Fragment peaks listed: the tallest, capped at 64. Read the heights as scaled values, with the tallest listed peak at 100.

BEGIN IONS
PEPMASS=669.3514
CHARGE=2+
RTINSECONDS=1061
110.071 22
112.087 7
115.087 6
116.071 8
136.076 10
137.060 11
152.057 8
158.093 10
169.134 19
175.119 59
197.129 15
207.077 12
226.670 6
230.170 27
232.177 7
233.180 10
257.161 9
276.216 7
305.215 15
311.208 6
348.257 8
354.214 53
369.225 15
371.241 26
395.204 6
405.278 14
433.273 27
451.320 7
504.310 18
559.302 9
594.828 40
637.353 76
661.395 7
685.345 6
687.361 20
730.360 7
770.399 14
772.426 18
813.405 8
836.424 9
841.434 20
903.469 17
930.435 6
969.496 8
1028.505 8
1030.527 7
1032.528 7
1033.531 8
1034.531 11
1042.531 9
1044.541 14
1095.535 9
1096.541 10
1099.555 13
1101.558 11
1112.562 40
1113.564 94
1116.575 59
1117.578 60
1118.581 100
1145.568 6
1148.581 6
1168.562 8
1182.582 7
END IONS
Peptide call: (tmtpro)-QAM(ox)QGMPVR [0.99]
Modifications: a TMTpro tag on the N-terminus and oxidation on M3
Molecular formula: C49[13C]7H97N15[15N]2O16S2
Theoretical neutral mass: 1336.6916 Da
Cleavages seen: 7 of 8
Taxon: Homo sapiens
Observed mass: 1336.688 Da
Order not fixed by the main ion series: P7-V8
Peaks accounted for: 175.119 is y1; 371.241 is y3; 559.302 is y5; 687.361 is y6; 433.273 is b1; 504.310 is b2; 836.424 is b5; 158.093 is y1-NH3; 257.161 is y2-NH3; 354.214 is y3-NH3; 770.399 is y7-CH4SO; 841.434 is y8-CH4SO; 772.426 is b5-CH4SO; 903.469 is b6-CH4SO; 1145.568 is b8-H2O; 405.278 is a1; 637.353 is precursor-CH4SO^2; 112.087 is imm R-NH3; 305.215 is intact tag

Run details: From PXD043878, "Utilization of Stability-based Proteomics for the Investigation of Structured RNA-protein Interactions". Source species: Homo sapiens. The sample: strain: LNCaP; material: nuclear lysate. Protease for the digest: trypsin. Which instrument and fragmentation? Orbitrap Exploris 480 and HCD.